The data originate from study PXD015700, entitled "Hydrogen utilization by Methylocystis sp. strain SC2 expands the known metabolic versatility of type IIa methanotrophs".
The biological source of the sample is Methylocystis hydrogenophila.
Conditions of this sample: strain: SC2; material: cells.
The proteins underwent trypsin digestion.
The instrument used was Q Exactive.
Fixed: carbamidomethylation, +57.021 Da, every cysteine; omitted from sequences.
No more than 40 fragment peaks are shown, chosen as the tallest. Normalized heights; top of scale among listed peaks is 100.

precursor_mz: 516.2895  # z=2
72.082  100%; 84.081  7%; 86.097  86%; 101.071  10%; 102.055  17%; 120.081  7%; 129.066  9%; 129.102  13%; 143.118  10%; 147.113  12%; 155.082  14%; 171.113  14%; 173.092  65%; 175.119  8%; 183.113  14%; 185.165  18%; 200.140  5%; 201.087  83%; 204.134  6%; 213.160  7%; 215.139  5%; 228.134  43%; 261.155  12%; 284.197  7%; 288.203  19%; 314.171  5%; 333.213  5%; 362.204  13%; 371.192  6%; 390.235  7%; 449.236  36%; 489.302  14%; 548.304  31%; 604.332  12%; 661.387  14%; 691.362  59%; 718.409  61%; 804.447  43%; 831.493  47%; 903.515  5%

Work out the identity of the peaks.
[(72.082, "imm(V)"), (84.081, "imm(K-NH3)"), (86.097, "imm(L/I)"), (101.071, "a2"), (129.066, "b2"), (129.102, "y1-H2O"), (143.118, "int AV-CO"), (147.113, "y1"), (171.113, "int AV"), (185.165, "int VL-CO"), (200.140, "a3"), (213.160, "int VL"), (228.134, "b3"), (284.197, "int AVL"), (333.213, "y3"), (390.235, "y4"), (489.302, "y5"), (604.332, "y6"), (691.362, "y7"), (804.447, "y8"), (903.515, "y9")]

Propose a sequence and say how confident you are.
{"GAVLSDVGSVK": "99%"}

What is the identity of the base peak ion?
The signal at m/z 72.082 corresponds to imm(V), namely the immonium ion of valine.

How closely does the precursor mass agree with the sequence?
Calculation gives m/z 516.2902, hence an error of -1.4 ppm.